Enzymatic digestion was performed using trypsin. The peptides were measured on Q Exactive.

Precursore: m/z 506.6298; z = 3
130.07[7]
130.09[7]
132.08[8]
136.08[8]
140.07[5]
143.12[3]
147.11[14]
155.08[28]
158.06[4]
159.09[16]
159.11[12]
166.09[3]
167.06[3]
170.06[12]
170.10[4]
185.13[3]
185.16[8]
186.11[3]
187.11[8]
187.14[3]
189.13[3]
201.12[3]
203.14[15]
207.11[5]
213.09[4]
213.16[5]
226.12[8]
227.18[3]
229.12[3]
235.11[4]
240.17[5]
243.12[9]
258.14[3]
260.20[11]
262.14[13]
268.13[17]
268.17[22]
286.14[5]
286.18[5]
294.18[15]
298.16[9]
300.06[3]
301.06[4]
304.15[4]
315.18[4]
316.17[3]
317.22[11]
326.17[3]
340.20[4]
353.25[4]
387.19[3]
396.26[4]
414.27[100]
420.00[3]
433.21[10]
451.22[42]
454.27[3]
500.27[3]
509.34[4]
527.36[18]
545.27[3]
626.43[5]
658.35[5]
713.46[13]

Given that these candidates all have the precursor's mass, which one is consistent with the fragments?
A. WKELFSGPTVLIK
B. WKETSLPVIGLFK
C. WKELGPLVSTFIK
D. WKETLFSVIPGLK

Choice D, WKETLFSVIPGLK. Count of matched b and y ions: 4 for A, 4 for B, 3 for C and 11 for D.

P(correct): 99%
Fragment assignments: 130.09 (y1-NH3); 147.11 (y1); 159.09 (imm W); 159.11 (y3(2+)); 260.20 (y2); 268.17 (IPG internal); 298.16 (b2-NH3); 315.18 (b2); 317.22 (y3); 396.26 (y4-H2O); 414.27 (y4); 527.36 (y5); 545.27 (b4); 626.43 (y6); 658.35 (b5); 713.46 (y7)